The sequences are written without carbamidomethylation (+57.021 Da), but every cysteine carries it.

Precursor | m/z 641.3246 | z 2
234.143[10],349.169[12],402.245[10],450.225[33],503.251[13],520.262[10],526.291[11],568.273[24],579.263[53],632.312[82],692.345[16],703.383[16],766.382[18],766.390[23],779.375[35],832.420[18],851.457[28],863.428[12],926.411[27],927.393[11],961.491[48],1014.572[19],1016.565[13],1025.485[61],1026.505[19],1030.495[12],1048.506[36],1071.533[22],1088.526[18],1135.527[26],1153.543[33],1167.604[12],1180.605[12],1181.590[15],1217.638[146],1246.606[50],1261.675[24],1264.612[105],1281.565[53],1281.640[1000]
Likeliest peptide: KQVM[Oxidation]SIETDSK [0.99]
Intensity explained: 69% | Backbone bonds with an ion: 10 of 10 | Protein match: Tryptophan--tRNA ligase (trpS, A0A3M7TCQ5) | Protein positions: 212-222 | Observed mass: 1280.635 Da | Residues whose order the peaks leave open: none
Marked peaks: y2 +SK (234.143); y3 +D (349.169); y4 +T (450.225); y5 +E (579.263); y6 +I (692.345); y7 +S (779.375); y8 +M[Oxidation] (926.411); y9 +V (1025.485); y10 +Q (1153.543); b6 (703.383); b7 +E (832.420); b9 +TD (1048.506); b10 +S (1135.527); b10++ (568.273); b9-H2O (1030.495); b10-CH4SO (1071.533); precursor-H2O++ (632.312); precursor (1281.640)

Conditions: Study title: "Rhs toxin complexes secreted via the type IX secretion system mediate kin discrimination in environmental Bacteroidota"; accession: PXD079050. The sample comes from Chryseobacterium nematophagum. The sample: material: culture supernatant (secreted proteins); time: overnight culture; extract: TCA precipitation. Proteolytic enzyme: trypsin. Instrument | timsTOF HT.